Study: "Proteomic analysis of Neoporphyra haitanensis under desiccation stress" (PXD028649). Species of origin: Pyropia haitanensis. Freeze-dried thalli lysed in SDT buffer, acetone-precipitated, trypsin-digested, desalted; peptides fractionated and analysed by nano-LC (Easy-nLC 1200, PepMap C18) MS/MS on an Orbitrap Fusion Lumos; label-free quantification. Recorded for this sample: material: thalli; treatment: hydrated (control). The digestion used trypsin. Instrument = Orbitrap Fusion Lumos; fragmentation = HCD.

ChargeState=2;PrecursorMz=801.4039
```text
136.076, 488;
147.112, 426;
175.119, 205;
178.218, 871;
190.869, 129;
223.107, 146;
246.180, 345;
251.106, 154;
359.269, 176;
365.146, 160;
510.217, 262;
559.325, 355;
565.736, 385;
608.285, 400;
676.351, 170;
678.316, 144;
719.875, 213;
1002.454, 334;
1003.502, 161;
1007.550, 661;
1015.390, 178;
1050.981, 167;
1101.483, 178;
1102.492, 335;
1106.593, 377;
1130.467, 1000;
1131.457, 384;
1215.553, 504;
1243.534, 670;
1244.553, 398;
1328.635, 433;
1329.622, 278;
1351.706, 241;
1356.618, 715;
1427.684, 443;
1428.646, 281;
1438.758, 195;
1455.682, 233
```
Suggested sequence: YSGGMVGDVNQILVK, carrying a sodium ion in place of a proton (+21.982 Da) at an undetermined site
Confidence in the match: fairly high, 90%
Precursor neutral mass: 1600.793 Da
Peak labels: immonium Y (136.076); y1 (147.112); a2 (223.107); y2 (246.180); b2 (251.106); y3 (359.269); b4 (365.146); y13++ (676.351); y14++ (719.875); y9 (1007.550); b11 (1130.467); b12 (1243.534); a13 (1328.635); y13 (1351.706); b13 (1356.618); y14 (1438.758); b14 (1455.682)